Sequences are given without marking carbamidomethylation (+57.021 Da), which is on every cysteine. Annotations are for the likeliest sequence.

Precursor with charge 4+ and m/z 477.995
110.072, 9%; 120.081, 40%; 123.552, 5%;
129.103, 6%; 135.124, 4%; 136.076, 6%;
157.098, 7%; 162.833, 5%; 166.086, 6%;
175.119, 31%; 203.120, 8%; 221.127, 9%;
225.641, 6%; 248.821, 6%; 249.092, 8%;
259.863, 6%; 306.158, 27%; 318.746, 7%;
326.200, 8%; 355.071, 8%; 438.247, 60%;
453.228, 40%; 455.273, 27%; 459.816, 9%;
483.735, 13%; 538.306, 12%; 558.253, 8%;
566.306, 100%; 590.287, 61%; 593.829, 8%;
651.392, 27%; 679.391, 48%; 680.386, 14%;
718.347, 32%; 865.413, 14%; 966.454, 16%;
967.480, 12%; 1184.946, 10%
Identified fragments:
- 175.119: y1 +R
- 306.158: y2 +M
- 453.228: y3 +F
- 590.287: y4 +H
- 718.347: y5 +Q
- 865.413: y6 +F
- 966.454: y7 +T
- 483.735: y7(2+)
- 438.247: b4-18
- 566.306: b5-18
- 679.391: b6-18
- 249.092: int. M(+15.99)T
- 455.273: int. GLRQ
- 110.072: Imm-H
- 120.081: Imm-F
Proposed peptides:
1) EGLRQLVM(+15.99)TFQHFMR - 0.99
Elemental formula: C84H133N25O22S2 | Monoisotopic mass: 1907.9498 Da | Share of listed intensity explained: 73% | Cleavages seen: 7 of 14 | Protein: Histone-lysine N-methyltransferase SMYD3 (SMYD3, Q9H7B4) | Residues: 142-156 | Measured neutral mass: 1907.951 Da | Residues the ladder does not order: E1-M8

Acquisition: Species: Homo sapiens. Protein cleavage by trypsin. Method used for fragmentation: HCD.